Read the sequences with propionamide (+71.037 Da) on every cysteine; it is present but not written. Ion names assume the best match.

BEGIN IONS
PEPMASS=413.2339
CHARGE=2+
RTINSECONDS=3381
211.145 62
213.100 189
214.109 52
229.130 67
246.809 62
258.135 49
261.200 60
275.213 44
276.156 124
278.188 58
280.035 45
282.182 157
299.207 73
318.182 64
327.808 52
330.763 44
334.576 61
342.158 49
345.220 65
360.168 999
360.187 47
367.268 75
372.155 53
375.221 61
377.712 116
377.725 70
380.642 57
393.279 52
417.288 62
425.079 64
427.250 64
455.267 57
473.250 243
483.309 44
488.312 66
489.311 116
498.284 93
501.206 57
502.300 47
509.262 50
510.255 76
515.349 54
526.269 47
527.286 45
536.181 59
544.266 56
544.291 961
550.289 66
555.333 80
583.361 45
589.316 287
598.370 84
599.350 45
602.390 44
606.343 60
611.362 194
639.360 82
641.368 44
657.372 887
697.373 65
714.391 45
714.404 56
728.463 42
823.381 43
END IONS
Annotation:
mz,ion
211.15,int. PL
213.10,y2+
282.18,b3+
318.18,int. LFG
342.16,y3-H2O+
360.17,y3+
377.71,y7++
473.25,y4+
544.29,y5+
657.37,y6+
Candidates, best first:
1. APLALFGH | 0.99
Mods: none
Explained intensity: 51%
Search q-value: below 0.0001
Protein match: Microtubule-associated protein 2 (MAP2, P11137)
Protein positions: 221-228
Organism: Homo sapiens
Order not shown by the fragments: G7-H8

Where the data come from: Organism of origin: Homo sapiens. Recorded for this sample: material: cerebral cortex; clinical group: chronic traumatic encephalopathy; extract: sarkosyl-insoluble fraction. The proteins had been digested by trypsin. Analysis was carried out on timsTOF Pro.